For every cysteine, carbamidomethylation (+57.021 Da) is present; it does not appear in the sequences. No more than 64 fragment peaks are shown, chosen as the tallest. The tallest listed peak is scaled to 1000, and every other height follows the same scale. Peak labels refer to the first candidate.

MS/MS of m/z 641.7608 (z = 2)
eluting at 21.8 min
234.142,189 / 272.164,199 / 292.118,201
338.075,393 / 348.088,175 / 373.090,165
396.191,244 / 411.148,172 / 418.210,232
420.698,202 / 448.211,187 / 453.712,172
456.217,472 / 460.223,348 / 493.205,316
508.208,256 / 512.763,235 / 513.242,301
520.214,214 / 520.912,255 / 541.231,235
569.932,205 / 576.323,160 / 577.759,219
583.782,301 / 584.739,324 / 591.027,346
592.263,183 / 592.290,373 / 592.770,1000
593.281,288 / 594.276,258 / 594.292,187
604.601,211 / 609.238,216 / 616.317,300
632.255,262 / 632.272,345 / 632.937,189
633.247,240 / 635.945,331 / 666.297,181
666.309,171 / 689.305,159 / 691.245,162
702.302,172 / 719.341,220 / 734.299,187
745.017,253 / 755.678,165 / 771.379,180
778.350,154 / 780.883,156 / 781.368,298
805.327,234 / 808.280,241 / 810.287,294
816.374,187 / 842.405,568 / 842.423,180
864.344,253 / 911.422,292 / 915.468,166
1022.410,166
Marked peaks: 460.223 y4, 616.317 y6 +GV, 842.405 y8 +PE, 911.422 y9-H3PO4, 456.217 y9-H3PO4^2, 512.763 y10-H3PO4^2, 592.770 parent-H3PO4^2, 633.247 parent-NH3^2
Potential peptides:
1. CIS[+79.9663]PEGVNGNR (99%)
Mods: phosphorylation on S3; Elemental formula: C47H80N17O21PS; Monoisotopic mass: 1281.5173 Da; Share of listed intensity explained: 21%; Protein: Serine/threonine-protein kinase DCLK2 (DCLK2, Q8N568); Protein's organism: Homo sapiens

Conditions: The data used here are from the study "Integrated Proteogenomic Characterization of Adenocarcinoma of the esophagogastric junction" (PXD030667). The material is from Homo sapiens. Peptides were generated by digestion with trypsin. For these measurements the instrument was autoflex.